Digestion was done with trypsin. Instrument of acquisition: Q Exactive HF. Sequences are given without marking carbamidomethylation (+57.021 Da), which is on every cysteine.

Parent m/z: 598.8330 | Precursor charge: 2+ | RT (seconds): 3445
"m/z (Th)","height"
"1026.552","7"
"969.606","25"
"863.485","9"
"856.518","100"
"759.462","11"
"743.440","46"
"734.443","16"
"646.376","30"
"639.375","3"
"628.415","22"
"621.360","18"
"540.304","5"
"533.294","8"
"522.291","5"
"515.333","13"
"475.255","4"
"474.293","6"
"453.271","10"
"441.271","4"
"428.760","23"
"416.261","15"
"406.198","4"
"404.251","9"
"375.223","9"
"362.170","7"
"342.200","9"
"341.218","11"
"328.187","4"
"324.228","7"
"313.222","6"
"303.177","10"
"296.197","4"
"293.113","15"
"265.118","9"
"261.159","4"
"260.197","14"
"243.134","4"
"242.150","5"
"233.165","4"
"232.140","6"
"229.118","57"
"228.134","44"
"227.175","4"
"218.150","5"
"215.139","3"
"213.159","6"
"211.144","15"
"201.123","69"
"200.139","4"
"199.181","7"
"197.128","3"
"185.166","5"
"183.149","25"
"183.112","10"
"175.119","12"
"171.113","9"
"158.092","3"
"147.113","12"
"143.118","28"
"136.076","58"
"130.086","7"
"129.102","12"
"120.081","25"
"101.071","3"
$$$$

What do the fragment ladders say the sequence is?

For precursor m/z 598.8330 and charge 2+: neutral mass 1195.651 Da.

The y series goes from the C-terminus, and its starting value is water plus a proton (19.018):
y1 147.113: +128.095 = K
y2 260.197: +113.084 = L/I
y3 375.223: +115.026 = D
y4 474.293: +99.070 = V
y5 621.360: +147.067 = F
y6 734.443: +113.083 = L/I
y7 863.485: +129.042 = E
y8 1026.552: +163.067 = Y
From: last y ion; to: whole peptide (MH+); difference: 170.11 = a gap that fits A + V, or G + L/I (order open)

Reading, N- to C-terminus: [170.11]YELFVDLK (unresolved stretches are given as masses). Read L as L or I.

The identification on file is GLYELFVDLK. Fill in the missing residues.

The gap of 170.11 is GL, calculated 170.106.
Its calculated mass is 1195.649 Da, and the precursor gives 1195.651.

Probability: 99%
Assignments: y1 (147.113), y2 (260.197), y3 (375.223), y4 (474.293), y5 (621.360), y6 (734.443), y7 (863.485), y8 (1026.552), b2 (171.113), y1-H2O (129.102), y1-NH3 (130.086), a2 (143.118), internal-VDL (328.187), internal-FVD (362.170), internal-LYE (406.198), internal-LFVD (475.255), immonium F (120.081), immonium Y (136.076)